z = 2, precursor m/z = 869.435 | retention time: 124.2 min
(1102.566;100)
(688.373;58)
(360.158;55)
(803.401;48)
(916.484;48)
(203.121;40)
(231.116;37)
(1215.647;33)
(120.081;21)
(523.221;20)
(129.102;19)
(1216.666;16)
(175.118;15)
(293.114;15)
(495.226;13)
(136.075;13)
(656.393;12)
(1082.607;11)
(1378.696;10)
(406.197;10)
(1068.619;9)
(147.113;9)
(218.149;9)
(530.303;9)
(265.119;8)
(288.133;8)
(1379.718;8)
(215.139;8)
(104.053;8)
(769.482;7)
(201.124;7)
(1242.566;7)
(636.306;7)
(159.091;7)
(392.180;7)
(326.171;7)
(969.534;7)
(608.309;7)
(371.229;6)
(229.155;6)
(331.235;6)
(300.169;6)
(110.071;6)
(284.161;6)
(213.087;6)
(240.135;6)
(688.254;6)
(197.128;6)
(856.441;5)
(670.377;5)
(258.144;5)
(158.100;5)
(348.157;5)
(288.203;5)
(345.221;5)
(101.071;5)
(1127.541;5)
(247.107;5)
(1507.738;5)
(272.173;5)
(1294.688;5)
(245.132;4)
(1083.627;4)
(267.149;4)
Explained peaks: 101.071 immonium Q | 104.053 immonium M | 136.075 immonium Y | 159.091 immonium W | 175.118 y1 | 203.121 a2 | 231.116 b2 | 265.119 internal EY-CO | 288.203 y2 | 293.114 internal EY | 300.169 internal IW | 345.221 y3 | 360.158 b3 | 392.180 internal VEY | 406.197 internal EYI | 495.226 a4 | 523.221 b4 | 530.303 y5 | 608.309 a5 | 636.306 b5 | 688.373 y7 | 803.401 y8 | 916.484 y9 | 1102.566 y10 | 1215.647 y11 | 1507.738 y13
Peptide: MVEYIWIDGTGQGIR, almost certain, 99%
Mods: none; Elemental formula: C78H120N20O23S; Share of listed intensity explained: 67%; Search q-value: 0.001; From protein: Glutamine synthetase (DPMN_150788, A0A9D4J6N6); Protein positions: 29-43; Peptide ends: one end was not made by the enzyme; Residues whose order the peaks leave open: M1-V2, G9-T10, G11-Q12

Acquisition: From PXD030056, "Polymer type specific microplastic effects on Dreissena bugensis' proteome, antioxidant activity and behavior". The sample was taken from Dreissena rostriformis bugensis. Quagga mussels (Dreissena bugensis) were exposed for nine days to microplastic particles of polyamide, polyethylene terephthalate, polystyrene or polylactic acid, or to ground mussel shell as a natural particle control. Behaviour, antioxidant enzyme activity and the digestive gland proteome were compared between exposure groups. Experimental condition: material: digestive gland. Digestion was done with trypsin. Note that the instrument was Q Exactive HF-X.